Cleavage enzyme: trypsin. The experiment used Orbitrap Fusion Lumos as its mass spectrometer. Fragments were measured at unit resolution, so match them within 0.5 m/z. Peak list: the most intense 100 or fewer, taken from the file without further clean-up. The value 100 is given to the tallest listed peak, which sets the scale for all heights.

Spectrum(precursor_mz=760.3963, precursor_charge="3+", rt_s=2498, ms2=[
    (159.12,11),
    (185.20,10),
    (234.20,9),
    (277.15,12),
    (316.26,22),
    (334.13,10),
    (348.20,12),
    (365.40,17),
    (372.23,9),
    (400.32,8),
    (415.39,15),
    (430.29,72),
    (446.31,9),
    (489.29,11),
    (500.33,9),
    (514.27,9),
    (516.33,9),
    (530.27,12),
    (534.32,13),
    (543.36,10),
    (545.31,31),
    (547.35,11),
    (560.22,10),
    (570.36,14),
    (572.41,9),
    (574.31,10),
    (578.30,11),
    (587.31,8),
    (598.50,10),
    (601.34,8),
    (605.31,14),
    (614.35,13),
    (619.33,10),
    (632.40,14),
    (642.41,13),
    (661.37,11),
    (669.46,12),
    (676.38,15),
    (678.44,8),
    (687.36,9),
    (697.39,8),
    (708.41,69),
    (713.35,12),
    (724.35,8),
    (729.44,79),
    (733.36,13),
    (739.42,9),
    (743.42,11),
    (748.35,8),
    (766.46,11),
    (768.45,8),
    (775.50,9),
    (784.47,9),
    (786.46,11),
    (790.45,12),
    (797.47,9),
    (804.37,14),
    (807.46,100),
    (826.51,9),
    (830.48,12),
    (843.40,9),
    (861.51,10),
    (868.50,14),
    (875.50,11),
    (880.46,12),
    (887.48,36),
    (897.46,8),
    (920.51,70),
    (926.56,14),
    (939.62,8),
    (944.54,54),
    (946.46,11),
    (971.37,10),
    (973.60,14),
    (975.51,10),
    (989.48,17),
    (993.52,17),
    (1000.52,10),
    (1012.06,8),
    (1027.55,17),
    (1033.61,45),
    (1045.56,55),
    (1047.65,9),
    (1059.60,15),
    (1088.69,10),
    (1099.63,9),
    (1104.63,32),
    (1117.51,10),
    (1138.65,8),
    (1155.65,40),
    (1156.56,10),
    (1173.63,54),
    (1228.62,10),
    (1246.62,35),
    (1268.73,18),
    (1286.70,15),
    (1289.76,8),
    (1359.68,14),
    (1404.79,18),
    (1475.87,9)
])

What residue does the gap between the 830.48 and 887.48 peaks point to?
The gap amounts to 57.00; the matching residue is glycine (G) at residue mass 57.02.

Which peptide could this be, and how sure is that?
{"SDLMTAFNIIQTGGTPSLISGR": "99%"}

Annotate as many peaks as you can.
545.31 is y5 | 632.40 is y6 | 729.44 is y7 | 365.40 is y7^2+ | 830.48 is y8 | 887.48 is y9 | 944.54 is y10 | 1045.56 is y11 | 1173.63 is y12 | 587.31 is y12^2+ | 1286.70 is y13 | 316.26 is b3 | 619.33 is b6 | 880.46 is b8 | 993.52 is b9 | 614.35 is y6-H2O | 926.56 is y10-H2O | 530.27 is b5-H2O | 748.35 is b7-H2O | 975.51 is b9-H2O

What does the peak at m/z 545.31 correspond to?
The signal at m/z 545.31 is annotated y5: the last 5 residues (LISGR), charge 1+.